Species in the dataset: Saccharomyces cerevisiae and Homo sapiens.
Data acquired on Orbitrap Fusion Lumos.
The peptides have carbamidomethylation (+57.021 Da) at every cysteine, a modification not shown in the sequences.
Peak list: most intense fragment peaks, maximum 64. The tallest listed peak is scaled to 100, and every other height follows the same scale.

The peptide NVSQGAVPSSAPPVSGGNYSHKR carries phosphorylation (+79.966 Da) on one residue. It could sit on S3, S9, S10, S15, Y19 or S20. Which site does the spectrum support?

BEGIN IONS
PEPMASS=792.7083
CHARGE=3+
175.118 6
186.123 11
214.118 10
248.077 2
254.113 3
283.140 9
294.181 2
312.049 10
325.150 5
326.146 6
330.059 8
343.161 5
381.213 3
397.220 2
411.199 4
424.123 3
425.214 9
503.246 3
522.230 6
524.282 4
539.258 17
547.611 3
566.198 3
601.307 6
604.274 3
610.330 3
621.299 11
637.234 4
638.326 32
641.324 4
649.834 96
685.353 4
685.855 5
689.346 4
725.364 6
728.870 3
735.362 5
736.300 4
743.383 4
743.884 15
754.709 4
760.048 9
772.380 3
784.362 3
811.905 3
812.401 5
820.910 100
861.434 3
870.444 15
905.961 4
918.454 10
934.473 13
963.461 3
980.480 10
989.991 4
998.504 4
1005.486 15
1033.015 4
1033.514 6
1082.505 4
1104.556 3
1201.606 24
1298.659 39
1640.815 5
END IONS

NVS[+79.9663]QGAVPSSAPPVSGGNYSHKR, modified at S3. The modification must be on S3, not on S9, to fit y16(2+) at 820.910, y17(2+) at 870.444 and y19(2+) at 934.473. S3, not S10, is consistent with y16(2+) at 820.910, y17(2+) at 870.444 and y19(2+) at 934.473. What is seen for y12(2+) at 649.834, y16(2+) at 820.910 and y12 at 1298.659 fits S3 and does not fit S15.

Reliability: firm, 99%
Marked peaks:
* 175.118 = y1 +R
* 861.434 = y7
* 918.454 = y8 +G
* 1005.486 = y9 +S
* 503.246 = y9(2+)
* 1104.556 = y10 +V
* 1201.606 = y11 +P
* 601.307 = y11(2+)
* 1298.659 = y12 +P
* 649.834 = y12(2+)
* 685.353 = y13(2+) +A
* 728.870 = y14(2+) +S
* 772.380 = y15(2+) +S
* 1640.815 = y16 +P
* 820.910 = y16(2+)
* 870.444 = y17(2+) +V
* 905.961 = y18(2+) +A
* 934.473 = y19(2+) +G
* 998.504 = y20(2+) +Q
* 214.118 = b2 +NV
* 566.198 = b5 +S[+79.9663]QG
* 637.234 = b6 +A
* 736.300 = b7 +V
* 641.324 = y12-17(2+)
* 811.905 = y16-18(2+)
* 812.401 = y16-17(2+)
* 989.991 = y20-17(2+)
* 1033.015 = y21-98(2+)
* 283.140 = b3-98
* 411.199 = b4-98
* 539.258 = b6-98
* 638.326 = b7-98
* 980.480 = b11-98
* 186.123 = a2
* 760.048 = precursor-98(3+)
* 294.181 = PPV internal
* 343.161 = PSSA internal
* 381.213 = PPVS internal
* 424.123 = S[+79.9663]QGA internal
* 685.855 = y13(2+) isotope
* 1033.514 = y21-98(2+) isotope